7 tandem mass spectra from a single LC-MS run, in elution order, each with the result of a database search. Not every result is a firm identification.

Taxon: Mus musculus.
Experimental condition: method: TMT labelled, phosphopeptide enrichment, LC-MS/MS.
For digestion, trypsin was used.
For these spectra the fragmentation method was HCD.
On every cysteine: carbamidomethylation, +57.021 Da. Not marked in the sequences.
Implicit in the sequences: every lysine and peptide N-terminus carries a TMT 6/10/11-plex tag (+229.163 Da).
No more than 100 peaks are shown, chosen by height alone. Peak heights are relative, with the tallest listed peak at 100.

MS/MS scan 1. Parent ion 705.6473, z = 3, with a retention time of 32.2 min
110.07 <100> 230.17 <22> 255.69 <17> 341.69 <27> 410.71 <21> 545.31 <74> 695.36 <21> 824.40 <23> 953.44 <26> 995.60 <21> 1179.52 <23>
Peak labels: 695.36: y6+, 824.40: y7+, 953.44: y8+, 1179.52: y10+, 545.31: b3+, 341.69: b4++, 110.07: imm. H, 230.17: cleaved tag
Peptide: VSEHSS[+79.9663]PEEEASPHQR (70%); or VSEHS[+79.9663]SPEEEASPHQR (20%)

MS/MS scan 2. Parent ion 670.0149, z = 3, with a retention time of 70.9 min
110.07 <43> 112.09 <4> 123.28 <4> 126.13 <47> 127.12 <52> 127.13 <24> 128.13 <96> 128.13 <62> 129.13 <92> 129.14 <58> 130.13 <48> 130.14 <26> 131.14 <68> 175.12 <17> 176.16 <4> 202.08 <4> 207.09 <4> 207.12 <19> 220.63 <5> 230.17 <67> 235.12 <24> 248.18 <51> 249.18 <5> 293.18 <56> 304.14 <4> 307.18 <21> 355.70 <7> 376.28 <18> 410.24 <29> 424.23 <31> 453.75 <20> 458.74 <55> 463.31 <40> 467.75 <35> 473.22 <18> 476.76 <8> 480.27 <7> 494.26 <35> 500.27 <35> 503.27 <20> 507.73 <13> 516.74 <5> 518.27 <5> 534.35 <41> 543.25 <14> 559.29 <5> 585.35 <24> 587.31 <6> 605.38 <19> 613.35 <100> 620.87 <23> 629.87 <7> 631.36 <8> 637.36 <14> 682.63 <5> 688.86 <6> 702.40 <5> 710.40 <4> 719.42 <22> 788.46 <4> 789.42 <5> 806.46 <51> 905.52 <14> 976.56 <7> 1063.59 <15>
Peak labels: 376.28: y1+, 463.31: y2+, 534.35: y3+, 605.38: y4+, 719.42: y5+, 806.46: y6+, 905.52: y7+, 976.56: y8+, 1063.59: y9+, 473.22: b6++, 516.74: b7++, 702.40: y5-NH3+, 789.42: y6-NH3+, 480.27: y8-NH3++, 500.27: b3-H3PO4+, 613.35: b4-H3PO4+, 710.40: b5-H3PO4+, 424.23: b6-H3PO4++, 467.75: b7-H3PO4++, 507.73: b7-H2O++, 503.27: b8-H3PO4++, 543.25: b8-H2O++, 688.86: b12-H3PO4++, 637.36: precursor-H3PO4+++, 202.08: int NS, 207.12: int PH-CO, 235.12: int PH, 110.07: imm. H, 230.17: cleaved tag, 126.13: reporter, 127.12: reporter, 127.13: reporter, 128.13: reporter, 128.13: reporter, 129.13: reporter, 129.14: reporter, 130.13: reporter, 130.14: reporter, 131.14: reporter
Peptide: S[+79.9663]NSLPHSAVSNAASK (75%); or SNS[+79.9663]LPHSAVSNAASK (25%)

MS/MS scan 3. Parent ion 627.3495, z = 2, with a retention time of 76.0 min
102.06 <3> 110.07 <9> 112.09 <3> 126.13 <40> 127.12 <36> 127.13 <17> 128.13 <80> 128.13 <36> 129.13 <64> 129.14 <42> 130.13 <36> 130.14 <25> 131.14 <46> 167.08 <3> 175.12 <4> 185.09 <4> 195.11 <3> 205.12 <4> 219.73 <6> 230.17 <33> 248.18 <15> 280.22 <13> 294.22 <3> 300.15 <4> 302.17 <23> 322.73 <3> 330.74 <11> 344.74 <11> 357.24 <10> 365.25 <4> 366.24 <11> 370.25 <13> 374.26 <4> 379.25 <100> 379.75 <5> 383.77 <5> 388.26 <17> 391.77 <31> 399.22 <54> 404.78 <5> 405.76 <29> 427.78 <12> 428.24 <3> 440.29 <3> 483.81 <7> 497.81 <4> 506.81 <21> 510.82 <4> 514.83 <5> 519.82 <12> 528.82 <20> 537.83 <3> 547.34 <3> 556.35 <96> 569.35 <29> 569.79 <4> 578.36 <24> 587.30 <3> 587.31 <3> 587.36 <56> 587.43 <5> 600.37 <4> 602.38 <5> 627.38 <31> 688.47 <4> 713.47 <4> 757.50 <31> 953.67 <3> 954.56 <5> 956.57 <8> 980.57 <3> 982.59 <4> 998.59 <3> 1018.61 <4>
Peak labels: 205.12: y2+, 302.17: y3+, 399.22: y4+, 587.43: b1+, 688.47: b2+, 757.50: b3-H3PO4+, 427.78: b4-H3PO4++, 519.82: b6-H3PO4++, 578.36: precursor-H3PO4++, 230.17: cleaved tag, 126.13: reporter, 127.12: reporter, 127.13: reporter, 128.13: reporter, 128.13: reporter, 129.13: reporter, 129.14: reporter, 130.13: reporter, 130.14: reporter, 131.14: reporter
Peptide: KTS[+79.9663]PPSV (99%)

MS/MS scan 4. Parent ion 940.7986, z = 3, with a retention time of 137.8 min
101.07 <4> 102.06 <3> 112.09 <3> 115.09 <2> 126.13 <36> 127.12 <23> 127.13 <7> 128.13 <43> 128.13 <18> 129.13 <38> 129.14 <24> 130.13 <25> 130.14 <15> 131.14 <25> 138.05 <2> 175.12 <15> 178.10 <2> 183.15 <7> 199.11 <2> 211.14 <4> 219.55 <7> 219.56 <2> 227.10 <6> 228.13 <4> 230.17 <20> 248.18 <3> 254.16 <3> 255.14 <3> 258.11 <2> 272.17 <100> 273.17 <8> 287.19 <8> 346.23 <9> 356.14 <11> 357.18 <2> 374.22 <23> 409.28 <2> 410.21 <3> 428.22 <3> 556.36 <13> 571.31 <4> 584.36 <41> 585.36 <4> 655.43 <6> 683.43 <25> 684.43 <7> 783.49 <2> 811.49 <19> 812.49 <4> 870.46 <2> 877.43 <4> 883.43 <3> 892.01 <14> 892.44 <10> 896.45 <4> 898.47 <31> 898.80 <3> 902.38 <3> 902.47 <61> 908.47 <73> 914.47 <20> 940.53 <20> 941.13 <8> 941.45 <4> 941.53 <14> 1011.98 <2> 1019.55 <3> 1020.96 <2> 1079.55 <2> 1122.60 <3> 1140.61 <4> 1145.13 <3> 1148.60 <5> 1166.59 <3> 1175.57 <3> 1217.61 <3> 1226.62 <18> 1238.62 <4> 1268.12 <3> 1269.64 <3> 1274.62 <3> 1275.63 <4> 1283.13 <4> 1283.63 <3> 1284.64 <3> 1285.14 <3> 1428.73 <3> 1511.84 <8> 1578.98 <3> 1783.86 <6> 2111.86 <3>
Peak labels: 175.12: y1+, 272.17: y2+, 287.19: b1+, 374.22: b2+, 584.36: b4+, 683.43: b5+, 811.49: b6+, 254.16: y2-H2O+, 255.14: y2-NH3+, 428.22: y4-H3PO4+, 1140.61: y8-H3PO4+, 346.23: a2+, 556.36: a4+, 655.43: a5+, 783.49: a6+, 356.14: int EPE, 357.18: int VQE, 101.07: imm. Q, 102.06: imm. E, 112.09: imm. R-NH3, 230.17: cleaved tag, 126.13: reporter, 127.12: reporter, 127.13: reporter, 128.13: reporter, 128.13: reporter, 129.13: reporter, 129.14: reporter, 130.13: reporter, 130.14: reporter, 131.14: reporter, 273.17: y2+ iso1, 585.36: b4+ iso1, 684.43: b5+ iso1, 812.49: b6+ iso1
Peptide: GSPIVQEPEEASEPKEESS[+79.9663]PR (95%)

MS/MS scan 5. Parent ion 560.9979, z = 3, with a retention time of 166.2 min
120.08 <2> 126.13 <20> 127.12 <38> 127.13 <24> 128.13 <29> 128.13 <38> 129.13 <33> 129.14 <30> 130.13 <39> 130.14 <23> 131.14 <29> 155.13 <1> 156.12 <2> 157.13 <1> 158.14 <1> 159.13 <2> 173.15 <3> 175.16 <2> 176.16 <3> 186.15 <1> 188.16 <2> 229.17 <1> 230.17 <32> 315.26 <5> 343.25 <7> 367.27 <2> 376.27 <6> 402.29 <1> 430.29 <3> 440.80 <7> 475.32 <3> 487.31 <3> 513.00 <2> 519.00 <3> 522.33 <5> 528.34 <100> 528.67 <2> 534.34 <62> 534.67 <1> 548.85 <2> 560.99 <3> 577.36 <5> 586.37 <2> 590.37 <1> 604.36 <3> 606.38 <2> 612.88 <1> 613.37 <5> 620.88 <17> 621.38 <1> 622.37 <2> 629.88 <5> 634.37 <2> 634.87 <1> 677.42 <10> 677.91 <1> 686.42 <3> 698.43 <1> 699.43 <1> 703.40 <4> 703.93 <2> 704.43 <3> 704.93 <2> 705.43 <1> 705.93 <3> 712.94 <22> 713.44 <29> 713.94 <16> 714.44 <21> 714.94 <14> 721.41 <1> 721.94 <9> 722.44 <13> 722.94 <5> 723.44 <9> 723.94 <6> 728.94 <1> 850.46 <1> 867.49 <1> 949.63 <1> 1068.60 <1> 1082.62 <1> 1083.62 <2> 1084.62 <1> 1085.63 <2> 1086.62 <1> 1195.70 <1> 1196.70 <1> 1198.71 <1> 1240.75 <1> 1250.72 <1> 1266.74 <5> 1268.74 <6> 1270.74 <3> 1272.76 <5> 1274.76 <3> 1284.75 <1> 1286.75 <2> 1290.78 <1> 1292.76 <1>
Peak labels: 376.27: y1+, 367.27: y2++, 440.80: y3++, 343.25: b1+, 430.29: b2+, 487.31: b3+, 634.37: b4+, 949.63: y4-H3PO4+, 475.32: y4-H3PO4++, 548.85: y5-H3PO4++, 577.36: y6-H3PO4++, 1240.75: y7-H3PO4+, 620.88: y7-H3PO4++, 703.40: b5-H3PO4+, 850.46: b6-H3PO4+, 604.36: b7-H3PO4++, 315.26: a1+, 402.29: a2+, 606.38: a4+, 528.34: precursor-H3PO4+++, 560.99: precursor+++, 120.08: imm. F, 230.17: cleaved tag, 126.13: reporter, 127.12: reporter, 127.13: reporter, 128.13: reporter, 128.13: reporter, 129.13: reporter, 129.14: reporter, 130.13: reporter, 130.14: reporter, 131.14: reporter, 528.67: precursor-H3PO4+++ iso1, 621.38: y7-H3PO4++ iso1
Peptide: LSGFS[+79.9663]FKK (99%)

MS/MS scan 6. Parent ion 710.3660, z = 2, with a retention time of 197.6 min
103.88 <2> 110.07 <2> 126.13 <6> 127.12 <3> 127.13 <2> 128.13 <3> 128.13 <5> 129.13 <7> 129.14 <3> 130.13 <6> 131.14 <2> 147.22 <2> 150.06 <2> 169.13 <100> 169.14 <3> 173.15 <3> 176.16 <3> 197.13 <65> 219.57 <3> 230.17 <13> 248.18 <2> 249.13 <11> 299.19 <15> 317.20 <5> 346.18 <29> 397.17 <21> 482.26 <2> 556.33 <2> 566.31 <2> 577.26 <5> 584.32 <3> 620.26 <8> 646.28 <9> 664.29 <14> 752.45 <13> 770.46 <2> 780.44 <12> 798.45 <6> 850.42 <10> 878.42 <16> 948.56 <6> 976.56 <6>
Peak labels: 150.06: y1+, 249.13: y2+, 346.18: y3+, 397.17: b1+, 878.42: b6+, 577.26: b3-H2O+, 584.32: b4-H3PO4+, 664.29: b4-H2O+, 780.44: b6-H3PO4+, 976.56: b8-H3PO4+, 850.42: a6+, 482.26: int PTSPV, 230.17: cleaved tag, 126.13: reporter, 127.12: reporter, 127.13: reporter, 128.13: reporter, 128.13: reporter, 129.13: reporter, 129.14: reporter, 130.13: reporter, 131.14: reporter
Peptide: S[+79.9663]PTSPVPVPVM (80%); or SPTS[+79.9663]PVPVPVM (5%)

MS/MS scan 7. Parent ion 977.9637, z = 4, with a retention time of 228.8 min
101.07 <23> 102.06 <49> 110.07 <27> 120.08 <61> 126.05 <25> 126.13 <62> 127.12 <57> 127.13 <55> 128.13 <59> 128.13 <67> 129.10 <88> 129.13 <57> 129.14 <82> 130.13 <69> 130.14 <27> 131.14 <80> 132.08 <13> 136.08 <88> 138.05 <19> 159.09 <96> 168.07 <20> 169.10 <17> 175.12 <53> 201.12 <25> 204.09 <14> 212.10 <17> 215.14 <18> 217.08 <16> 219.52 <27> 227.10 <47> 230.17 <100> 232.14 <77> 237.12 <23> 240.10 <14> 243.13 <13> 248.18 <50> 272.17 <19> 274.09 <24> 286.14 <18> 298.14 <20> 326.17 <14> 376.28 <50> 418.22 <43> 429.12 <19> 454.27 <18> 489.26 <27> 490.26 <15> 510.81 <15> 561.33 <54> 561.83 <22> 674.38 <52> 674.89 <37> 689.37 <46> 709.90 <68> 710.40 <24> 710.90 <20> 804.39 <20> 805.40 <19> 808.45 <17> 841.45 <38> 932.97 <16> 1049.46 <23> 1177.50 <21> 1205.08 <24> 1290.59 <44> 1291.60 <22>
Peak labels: 175.12: y1+, 232.14: y2+, 418.22: y3+, 489.26: y4+, 689.37: y6+, 804.39: y7+, 1177.50: y10+, 1290.59: y11+, 454.27: b6++, 510.81: b7++, 561.33: b8++, 674.38: b10++, 709.90: b11++, 932.97: b15-H3PO4++, 201.12: int SL, 215.14: int IT, 227.10: int PE, 243.13: int EL, 286.14: int LGD, 298.14: int PEA, 102.06: imm. E, 110.07: imm. H, 120.08: imm. F, 159.09: imm. W, 230.17: cleaved tag, 126.13: reporter, 127.12: reporter, 127.13: reporter, 128.13: reporter, 128.13: reporter, 129.13: reporter, 129.14: reporter, 130.13: reporter, 130.14: reporter, 131.14: reporter, 490.26: y4+ iso1, 561.83: b8++ iso1, 674.89: b10++ iso1, 710.40: b11++ iso1, 710.90: b11++ iso2, 805.40: y7+ iso1, 1291.60: y11+ iso1
Peptide: RPHSLSITPEAFDS[+79.9663]DEELGDILEEDDSLAWGR (90%)